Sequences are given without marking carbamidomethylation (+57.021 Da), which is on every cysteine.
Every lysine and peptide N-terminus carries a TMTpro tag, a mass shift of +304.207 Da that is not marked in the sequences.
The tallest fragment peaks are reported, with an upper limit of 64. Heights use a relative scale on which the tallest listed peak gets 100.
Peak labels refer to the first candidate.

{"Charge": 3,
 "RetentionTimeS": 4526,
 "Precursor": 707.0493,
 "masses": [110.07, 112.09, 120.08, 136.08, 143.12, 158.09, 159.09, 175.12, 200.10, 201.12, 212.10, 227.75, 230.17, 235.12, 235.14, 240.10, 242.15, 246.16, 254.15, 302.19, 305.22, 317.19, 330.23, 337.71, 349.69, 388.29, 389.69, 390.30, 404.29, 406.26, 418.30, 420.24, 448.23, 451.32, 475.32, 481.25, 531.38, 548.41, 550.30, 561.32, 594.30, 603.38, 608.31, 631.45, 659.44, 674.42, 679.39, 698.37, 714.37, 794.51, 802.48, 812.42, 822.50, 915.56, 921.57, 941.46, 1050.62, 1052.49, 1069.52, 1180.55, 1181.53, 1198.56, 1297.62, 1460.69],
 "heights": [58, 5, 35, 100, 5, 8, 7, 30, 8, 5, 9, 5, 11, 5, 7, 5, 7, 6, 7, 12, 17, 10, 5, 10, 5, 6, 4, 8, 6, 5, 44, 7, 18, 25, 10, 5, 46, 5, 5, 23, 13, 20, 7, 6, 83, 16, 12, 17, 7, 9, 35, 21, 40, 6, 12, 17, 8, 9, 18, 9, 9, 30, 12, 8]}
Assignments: y1 at 175.12, y2 at 246.16, y3 at 317.19, y4 at 448.23, y5 at 561.32, y6 at 698.37, y6 2+ at 349.69, y7 at 812.42, y8 at 941.46, y9 at 1069.52, y10 at 1198.56, y11 at 1297.62, y12 at 1460.69, b1 at 418.30, b2 at 531.38, b3 at 659.44, b4 at 822.50, b5 at 921.57, b6 at 1050.62, y1-NH3 at 158.09, y9-NH3 at 1052.49, y10-H2O at 1180.55, y10-NH3 at 1181.53, a1 at 390.30, a3 at 631.45, a4 at 794.51, internal LQ at 242.15, imm H at 110.07, imm R-NH3 at 112.09, imm Y at 136.08, whole tag at 305.22
Best candidate: LLQYVEQENHLMAAR (secure, 99%)
Formula: C87[13C]7H152N24[15N]2O27S | Monoisotopic mass: 2118.1216 Da | Error: +2.1 ppm | Intensity explained: 68% | Bond coverage: 14 of 14 | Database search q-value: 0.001 | Source protein: Pre-mRNA-processing factor 39 (PRPF39, Q86UA1) | Protein positions: 101-115 | Taxon: Homo sapiens | Precursor neutral mass: 2118.126 Da

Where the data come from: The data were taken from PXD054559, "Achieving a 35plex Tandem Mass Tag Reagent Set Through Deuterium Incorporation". Sample from Homo sapiens. The proteins underwent trypsin digestion. MS2 fragmentation method: HCD.